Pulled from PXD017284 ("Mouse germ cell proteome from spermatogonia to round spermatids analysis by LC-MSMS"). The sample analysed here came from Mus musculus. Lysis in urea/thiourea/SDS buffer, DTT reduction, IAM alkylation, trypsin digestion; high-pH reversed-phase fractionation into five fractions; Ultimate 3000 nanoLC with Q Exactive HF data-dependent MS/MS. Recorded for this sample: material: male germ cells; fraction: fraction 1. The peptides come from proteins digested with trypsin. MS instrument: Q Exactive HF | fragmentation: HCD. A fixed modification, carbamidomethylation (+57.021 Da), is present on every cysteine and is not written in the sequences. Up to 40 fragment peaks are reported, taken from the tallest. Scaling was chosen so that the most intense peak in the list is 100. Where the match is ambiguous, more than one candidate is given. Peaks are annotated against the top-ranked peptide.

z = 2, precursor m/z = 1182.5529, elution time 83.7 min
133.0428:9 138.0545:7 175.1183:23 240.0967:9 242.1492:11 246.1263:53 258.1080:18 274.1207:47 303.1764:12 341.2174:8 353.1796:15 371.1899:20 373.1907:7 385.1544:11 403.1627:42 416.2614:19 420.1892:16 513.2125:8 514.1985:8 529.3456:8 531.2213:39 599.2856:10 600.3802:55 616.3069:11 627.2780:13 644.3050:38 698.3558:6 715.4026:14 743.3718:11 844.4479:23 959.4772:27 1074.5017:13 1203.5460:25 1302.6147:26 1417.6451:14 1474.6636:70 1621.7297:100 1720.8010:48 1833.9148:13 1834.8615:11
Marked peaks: y_1 +R at 175.1183 | y_2 +Q at 303.1764 | y_3 +L at 416.2614 | y_4 +L at 529.3456 | y_5 +A at 600.3802 | y_6 +D at 715.4026 | y_7 +E at 844.4479 | y_8 +D at 959.4772 | y_9 +D at 1074.5017 | y_10 +E at 1203.5460 | y_11 +V at 1302.6147 | y_12 +D at 1417.6451 | y_13 +G at 1474.6636 | y_14 +F at 1621.7297 | y_15 +V at 1720.8010 | b_2 +CL at 274.1207 | b_3 +E at 403.1627 | b_4 +Q at 531.2213 | b_5 +L at 644.3050 | b_6 +V at 743.3718 | b_3-H2O at 385.1544 | b_4-H2O at 513.2125 | b_4-NH3 at 514.1985 | b_5-NH3 at 627.2780 | a_1 at 133.0428 | a_2 at 246.1263 | a_5 at 616.3069 | int(EQ-H2O) at 240.0967 | int(QL) at 242.1492 | int(EQ) at 258.1080 | int(QLV) at 341.2174 | int(LEQ-H2O) at 353.1796 | int(LEQ) at 371.1899
First choice: CLEQLVFGDVEDDEDALLQR - 0.99
Mods: only the fixed ones
Theoretical neutral mass: 2363.0951 Da
Matched intensity: 92%
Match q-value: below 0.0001
Order not shown by the fragments: C1-L2